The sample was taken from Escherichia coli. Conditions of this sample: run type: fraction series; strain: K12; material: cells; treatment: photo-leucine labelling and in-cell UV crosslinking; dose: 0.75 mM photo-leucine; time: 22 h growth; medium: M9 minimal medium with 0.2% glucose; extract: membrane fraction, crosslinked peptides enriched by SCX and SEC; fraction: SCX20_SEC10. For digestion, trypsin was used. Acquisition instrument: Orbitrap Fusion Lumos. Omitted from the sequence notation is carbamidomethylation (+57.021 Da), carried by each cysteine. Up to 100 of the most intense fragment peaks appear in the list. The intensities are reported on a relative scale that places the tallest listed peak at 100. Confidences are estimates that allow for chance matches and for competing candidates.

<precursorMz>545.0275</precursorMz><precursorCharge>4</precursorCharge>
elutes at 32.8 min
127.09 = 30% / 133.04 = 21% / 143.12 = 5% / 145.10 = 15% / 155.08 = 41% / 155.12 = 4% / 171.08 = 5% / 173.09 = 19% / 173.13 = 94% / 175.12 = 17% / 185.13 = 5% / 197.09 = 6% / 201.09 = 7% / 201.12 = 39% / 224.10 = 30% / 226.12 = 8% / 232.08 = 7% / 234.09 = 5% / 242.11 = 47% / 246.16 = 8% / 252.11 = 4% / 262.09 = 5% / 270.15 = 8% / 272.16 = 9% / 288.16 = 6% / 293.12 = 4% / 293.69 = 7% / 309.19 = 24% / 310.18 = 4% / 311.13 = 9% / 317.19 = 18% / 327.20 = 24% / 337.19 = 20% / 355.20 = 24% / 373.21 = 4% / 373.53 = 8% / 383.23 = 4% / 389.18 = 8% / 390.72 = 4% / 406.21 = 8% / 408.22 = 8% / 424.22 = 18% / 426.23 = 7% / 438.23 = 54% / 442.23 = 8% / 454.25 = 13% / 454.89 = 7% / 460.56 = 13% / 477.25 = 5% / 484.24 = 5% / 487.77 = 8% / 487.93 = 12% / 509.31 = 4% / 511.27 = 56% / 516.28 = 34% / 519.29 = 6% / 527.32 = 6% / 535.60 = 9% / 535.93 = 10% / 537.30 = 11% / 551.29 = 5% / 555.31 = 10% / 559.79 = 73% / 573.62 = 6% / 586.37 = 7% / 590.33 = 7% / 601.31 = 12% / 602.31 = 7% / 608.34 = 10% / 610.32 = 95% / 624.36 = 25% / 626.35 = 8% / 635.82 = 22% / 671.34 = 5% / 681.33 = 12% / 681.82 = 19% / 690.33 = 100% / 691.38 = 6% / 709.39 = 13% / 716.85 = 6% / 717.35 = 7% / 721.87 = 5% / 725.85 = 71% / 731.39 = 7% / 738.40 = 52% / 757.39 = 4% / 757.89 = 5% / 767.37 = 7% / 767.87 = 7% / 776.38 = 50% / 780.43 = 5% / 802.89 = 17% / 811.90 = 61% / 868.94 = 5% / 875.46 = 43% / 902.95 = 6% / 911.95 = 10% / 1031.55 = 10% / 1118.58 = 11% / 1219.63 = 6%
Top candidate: GPSISIATACTSGVHNIGHAAR (0.98)
Mods: only the fixed ones
Elemental formula: C90H149N31O30S
Calculated mass: 2176.0807 Da
Precursor mass error: +0.1 ppm
Explained intensity: 85%
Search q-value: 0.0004
Taxon: Escherichia coli
Neutral mass: 2176.081 Da
Residues whose order the peaks leave open: G1-P2
Marked peaks: 175.12 [y(1)]; 246.16 [y(2)]; 317.19 [y(3)]; 454.25 [y(4)]; 511.27 [y(5)]; 624.36 [y(6)]; 738.40 [y(7)]; 875.46 [y(8)]; 438.23 [y(8)^2+]; 487.77 [y(9)^2+]; 1031.55 [y(10)]; 516.28 [y(10)^2+]; 1118.58 [y(11)]; 559.79 [y(11)^2+]; 373.53 [y(11)^3+]; 1219.63 [y(12)]; 610.32 [y(12)^2+]; 690.33 [y(13)^2+]; 460.56 [y(13)^3+]; 725.85 [y(14)^2+]; 484.24 [y(14)^3+]; 776.38 [y(15)^2+]; 811.90 [y(16)^2+]; 911.95 [y(18)^2+]; 155.08 [b(2)]; 242.11 [b(3)]; 355.20 [b(4)]; 442.23 [b(5)]; 555.31 [b(6)]; 626.35 [b(7)]; 551.29 [y(11)-17^2+]; 601.31 [y(12)-18^2+]; 681.33 [y(13)-18^2+]; 681.82 [y(13)-17^2+]; 716.85 [y(14)-18^2+]; 717.35 [y(14)-17^2+]; 767.37 [y(15)-18^2+]; 767.87 [y(15)-17^2+]; 802.89 [y(16)-18^2+]; 902.95 [y(18)-18^2+]; 224.10 [b(3)-18]; 337.19 [b(4)-18]; 424.22 [b(5)-18]; 537.30 [b(6)-18]; 608.34 [b(7)-18]; 709.39 [b(8)-18]; 780.43 [b(9)-18]; 127.09 [a(2)]; 327.20 [a(4)]; 527.32 [a(6)]; 145.10 [int(AT-28)]; 173.09 [int(AT)]; 173.13 [int(SI-28)]; 185.13 [int(IA)]; 201.12 [int(SI)]; 232.08 [int(AC)]; 234.09 [int(CT-28)]; 252.11 [int(HN)]; 262.09 [int(CT)]; 270.15 [int(SIS-18)]; 272.16 [int(SIA)]; 288.16 [int(SIS)]; 373.21 [int(SIAT)]; 133.04 [imm(C(cam))]